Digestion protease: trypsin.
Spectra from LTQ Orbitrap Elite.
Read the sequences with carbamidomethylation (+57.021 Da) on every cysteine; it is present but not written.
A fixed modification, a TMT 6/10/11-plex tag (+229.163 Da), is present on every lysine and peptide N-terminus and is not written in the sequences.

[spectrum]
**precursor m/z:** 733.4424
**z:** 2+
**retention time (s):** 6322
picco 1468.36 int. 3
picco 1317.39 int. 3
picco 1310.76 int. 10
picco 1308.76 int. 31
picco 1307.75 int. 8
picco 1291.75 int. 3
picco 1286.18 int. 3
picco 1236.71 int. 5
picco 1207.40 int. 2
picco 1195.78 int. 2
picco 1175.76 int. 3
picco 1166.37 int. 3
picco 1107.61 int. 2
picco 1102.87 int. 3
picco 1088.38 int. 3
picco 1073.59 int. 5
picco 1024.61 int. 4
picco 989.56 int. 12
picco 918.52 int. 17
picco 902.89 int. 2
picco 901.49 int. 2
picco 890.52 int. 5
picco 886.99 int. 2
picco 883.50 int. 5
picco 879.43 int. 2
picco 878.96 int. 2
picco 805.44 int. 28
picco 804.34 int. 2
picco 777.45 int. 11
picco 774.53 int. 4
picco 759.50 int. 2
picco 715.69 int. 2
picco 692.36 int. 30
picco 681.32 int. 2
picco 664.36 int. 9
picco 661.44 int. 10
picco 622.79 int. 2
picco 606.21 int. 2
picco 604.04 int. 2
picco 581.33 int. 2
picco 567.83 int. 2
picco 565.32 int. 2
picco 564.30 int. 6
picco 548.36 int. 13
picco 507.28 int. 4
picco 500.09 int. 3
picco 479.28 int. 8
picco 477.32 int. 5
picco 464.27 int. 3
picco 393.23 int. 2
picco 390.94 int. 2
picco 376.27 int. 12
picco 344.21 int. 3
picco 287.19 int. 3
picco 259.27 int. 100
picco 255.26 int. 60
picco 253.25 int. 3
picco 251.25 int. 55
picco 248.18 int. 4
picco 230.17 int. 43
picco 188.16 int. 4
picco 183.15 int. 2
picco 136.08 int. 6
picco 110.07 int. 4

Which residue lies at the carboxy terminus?
It is lysine (K).

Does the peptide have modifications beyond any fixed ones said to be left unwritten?
No, none.

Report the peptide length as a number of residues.
10 amino acid residues.

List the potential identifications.
GGYGQIIATK
How sure: near certain, 99%

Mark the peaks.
{"immonium Y": 136.08, "whole tag": 230.17, "b1": 287.19, "b2": 344.21, "y1": 376.27, "y2": 477.32, "a3": 479.28, "b3": 507.28, "y3": 548.36, "b4": 564.30, "y4": 661.44, "a5": 664.36, "b5": 692.36, "y5": 774.53, "a6": 777.45, "b6": 805.44, "a7": 890.52, "b7-NH3": 901.49, "b7": 918.52, "b8": 989.56, "b9-NH3": 1073.59}

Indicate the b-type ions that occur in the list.
b1, b2, b3, b4, b5, b6, b7 and b8.

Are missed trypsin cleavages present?
No missed cleavages.